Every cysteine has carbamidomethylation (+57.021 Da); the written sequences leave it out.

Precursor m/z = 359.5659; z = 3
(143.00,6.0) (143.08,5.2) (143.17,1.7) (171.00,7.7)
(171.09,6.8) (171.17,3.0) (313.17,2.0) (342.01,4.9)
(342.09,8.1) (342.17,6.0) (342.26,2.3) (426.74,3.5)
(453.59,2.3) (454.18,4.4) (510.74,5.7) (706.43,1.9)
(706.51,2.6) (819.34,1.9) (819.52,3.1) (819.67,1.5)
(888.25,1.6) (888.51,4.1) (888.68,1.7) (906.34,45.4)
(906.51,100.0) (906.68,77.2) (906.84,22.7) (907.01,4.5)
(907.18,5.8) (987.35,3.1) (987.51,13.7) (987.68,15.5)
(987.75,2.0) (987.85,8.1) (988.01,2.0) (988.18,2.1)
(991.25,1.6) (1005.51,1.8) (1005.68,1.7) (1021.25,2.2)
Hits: {"AVSLVLPHLK": "85%"}
Elemental formula: C51H89N13O12; Monoisotopic mass: 1075.6754 Da; Backbone bonds with an ion: 4 of 9
Assigned peaks: 143.00 a2, 171.00 b2, 706.51 y6, 819.52 y7, 888.51 y8-H2O, 906.51 y8, 987.68 y9-H2O, 1005.68 y9

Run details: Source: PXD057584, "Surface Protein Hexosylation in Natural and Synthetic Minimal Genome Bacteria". Species in the dataset: Mycoplasmoides genitalium G37 and Mycoplasma mycoides subsp. capri str. GM12. Experimental condition: strain: JCVI-Syn3A; material: membrane-enriched cell fraction; genotype: synthetic minimal genome; medium: SP4 medium with 3 mg/mL maltose; time: stationary phase; extract: trypsin/Lys-C digest, C18 cleanup. The peptides come from proteins digested with trypsin. Measurements were performed with LTQ Orbitrap Velos Pro as the instrument. Expect fragment mass errors of up to 0.5 m/z.